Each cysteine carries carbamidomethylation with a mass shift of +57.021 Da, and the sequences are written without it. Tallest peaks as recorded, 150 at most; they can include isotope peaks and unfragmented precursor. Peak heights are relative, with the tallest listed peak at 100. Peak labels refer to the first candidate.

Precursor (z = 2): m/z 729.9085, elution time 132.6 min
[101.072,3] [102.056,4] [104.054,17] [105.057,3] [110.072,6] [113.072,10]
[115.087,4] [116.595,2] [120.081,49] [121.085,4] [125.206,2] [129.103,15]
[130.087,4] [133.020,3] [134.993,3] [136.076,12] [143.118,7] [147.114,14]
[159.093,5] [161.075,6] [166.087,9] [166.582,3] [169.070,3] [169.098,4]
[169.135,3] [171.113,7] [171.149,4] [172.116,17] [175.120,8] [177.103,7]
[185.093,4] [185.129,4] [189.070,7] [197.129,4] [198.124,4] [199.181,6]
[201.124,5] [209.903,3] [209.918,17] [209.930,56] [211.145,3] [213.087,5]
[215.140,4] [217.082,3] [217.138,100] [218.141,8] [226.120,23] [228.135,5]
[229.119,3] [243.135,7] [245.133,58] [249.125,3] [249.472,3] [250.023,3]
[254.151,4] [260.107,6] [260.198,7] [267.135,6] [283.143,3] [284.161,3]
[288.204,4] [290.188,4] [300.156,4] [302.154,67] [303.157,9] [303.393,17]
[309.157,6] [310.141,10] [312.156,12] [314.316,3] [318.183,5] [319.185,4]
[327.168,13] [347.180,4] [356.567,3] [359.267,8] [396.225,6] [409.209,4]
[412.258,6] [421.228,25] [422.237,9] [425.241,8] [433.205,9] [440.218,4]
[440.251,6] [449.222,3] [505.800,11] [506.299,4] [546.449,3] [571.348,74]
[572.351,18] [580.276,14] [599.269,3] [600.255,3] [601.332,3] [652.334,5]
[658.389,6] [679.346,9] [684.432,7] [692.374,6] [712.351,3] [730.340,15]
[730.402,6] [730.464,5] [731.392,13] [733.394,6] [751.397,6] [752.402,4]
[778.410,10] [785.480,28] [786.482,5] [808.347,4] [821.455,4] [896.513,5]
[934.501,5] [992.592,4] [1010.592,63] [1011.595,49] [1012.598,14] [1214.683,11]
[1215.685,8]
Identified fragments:
mz,ion
101.072,immonium Q
104.054,immonium M
105.057,immonium M iso1
120.081,immonium F
121.085,immonium F iso1
129.103,y1-H2O+
130.087,y1-NH3+
143.118,internal IG-CO
147.114,y1+
171.113,internal IG
185.093,internal PD-CO
197.129,internal TI-H2O
198.124,internal PQ-CO
211.145,internal IP
213.087,internal PD
215.140,internal TI
217.138,a2+
218.141,a2+ iso1
226.120,internal PQ
245.133,b2+
260.198,y2+
302.154,b3+
303.157,b3+ iso1
309.157,internal PQT-H2O
312.156,internal PDV
318.183,internal IGF
327.168,internal PQT
359.267,y3+
421.228,a4+
425.241,internal IPDV
440.251,internal PQTI
449.222,b4+
505.800,y9++
506.299,y9++ iso1
571.348,y5+
572.351,y5+ iso1
652.334,internal PQTIPD
684.432,y6+
785.480,y7+
786.482,y7+ iso1
896.513,y8-NH3+
1010.592,y9+
1011.595,y9+ iso1
1012.598,y9+ iso2
1214.683,y11+
1215.685,y11+ iso1
Plausible peptides:
1. MIGFPQTIPDVLK (99%)
Calculated mass: 1457.7952 Da
Mass error: +4.9 ppm
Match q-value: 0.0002
Protein: Ribosome-recycling factor, mitochondrial (mRRF1, Q8T0M6)
Residues: 140-152
Residues whose order the peaks leave open: M1-I2, P5-Q6, P9-D10

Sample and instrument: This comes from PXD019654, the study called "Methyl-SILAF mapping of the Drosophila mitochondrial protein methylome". The biological material was derived from Drosophila melanogaster. For digestion, trypsin was used. MS/MS fragmentation: HCD.